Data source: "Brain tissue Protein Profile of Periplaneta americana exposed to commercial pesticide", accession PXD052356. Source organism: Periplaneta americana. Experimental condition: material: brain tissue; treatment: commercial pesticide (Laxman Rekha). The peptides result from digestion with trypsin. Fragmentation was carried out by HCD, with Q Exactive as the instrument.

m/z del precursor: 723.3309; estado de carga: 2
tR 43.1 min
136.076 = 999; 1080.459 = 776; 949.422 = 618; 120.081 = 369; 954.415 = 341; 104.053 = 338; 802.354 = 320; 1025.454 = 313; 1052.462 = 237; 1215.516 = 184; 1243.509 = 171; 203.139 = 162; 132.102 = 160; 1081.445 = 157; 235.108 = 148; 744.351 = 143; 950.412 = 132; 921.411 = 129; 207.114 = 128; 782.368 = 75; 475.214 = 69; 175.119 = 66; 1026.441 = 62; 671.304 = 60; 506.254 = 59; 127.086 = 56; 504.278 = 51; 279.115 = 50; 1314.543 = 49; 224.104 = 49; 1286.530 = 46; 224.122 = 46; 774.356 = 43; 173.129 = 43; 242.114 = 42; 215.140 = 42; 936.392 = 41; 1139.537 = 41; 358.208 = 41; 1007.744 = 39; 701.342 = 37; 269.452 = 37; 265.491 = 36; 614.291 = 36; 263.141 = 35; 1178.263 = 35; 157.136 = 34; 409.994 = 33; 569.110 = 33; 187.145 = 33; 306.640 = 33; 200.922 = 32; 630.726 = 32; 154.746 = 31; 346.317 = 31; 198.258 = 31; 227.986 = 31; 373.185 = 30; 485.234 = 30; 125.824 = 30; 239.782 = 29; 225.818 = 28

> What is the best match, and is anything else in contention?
{"DRVNEGMFMYAL": "high, 99%"}

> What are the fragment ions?
y1 132.102 | y2 203.139 | b5 614.291 | b6 671.304 | b7 802.354 | b8 949.422 | b8²⁺ 475.214 | b9 1080.459 | a7 774.356 | a9 1052.462 | internal YA-CO 207.114 | internal YA 235.108 | internal MF 279.115 | Imm-M 104.053 | Imm-F 120.081 | Imm-Y 136.076

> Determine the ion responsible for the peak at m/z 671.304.
m/z 671.304 is due to b6, that is, the first 6 residues (DRVNEG), charge 1+.

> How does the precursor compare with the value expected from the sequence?
Theory gives m/z 723.3312; the error is then -0.5 ppm.